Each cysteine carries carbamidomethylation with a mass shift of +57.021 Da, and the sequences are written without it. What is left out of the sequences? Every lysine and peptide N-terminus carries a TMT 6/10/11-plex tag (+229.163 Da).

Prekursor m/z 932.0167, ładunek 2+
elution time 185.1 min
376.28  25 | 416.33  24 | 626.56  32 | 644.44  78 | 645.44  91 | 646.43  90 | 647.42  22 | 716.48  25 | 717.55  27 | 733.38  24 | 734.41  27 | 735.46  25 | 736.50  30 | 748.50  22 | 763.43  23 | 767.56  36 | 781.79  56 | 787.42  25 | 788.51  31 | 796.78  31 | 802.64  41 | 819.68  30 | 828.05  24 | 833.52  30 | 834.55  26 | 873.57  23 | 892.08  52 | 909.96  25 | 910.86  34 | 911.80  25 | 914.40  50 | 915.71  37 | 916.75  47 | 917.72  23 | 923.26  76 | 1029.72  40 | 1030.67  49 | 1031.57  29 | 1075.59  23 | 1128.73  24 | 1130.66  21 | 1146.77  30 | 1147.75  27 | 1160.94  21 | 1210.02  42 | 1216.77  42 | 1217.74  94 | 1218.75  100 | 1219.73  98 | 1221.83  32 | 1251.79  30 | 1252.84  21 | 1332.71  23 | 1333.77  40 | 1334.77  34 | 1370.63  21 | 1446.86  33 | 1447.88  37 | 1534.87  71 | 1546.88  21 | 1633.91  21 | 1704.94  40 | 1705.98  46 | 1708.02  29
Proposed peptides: {"VPFAWCAPESLK": "more likely than not"}
Observed mass: 1862.019 Da
Fragment matches:
376.28 → y1
626.56 → b4-H2O
644.44 → b4
802.64 → y5
873.57 → y6
923.26 → precursor-H2O(2+)
1130.66 → a8
1219.73 → y8
1534.87 → y11

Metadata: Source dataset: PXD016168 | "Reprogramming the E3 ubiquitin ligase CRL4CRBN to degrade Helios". The biological material was derived from Homo sapiens. The sample: run type: fraction series; strain: Jurkat; material: cells; health: T-cell acute lymphoblastic leukemia cell line; time: 4 hours; tmt channels: vehicle (DMSO) x3, ALV1 1 µM, ALV2 1 µM; fraction: 15. Protease: trypsin. For these measurements the instrument was Orbitrap Fusion Lumos and fragmentation was done by CID. Fragments were measured at unit resolution, so match them within 0.5 m/z.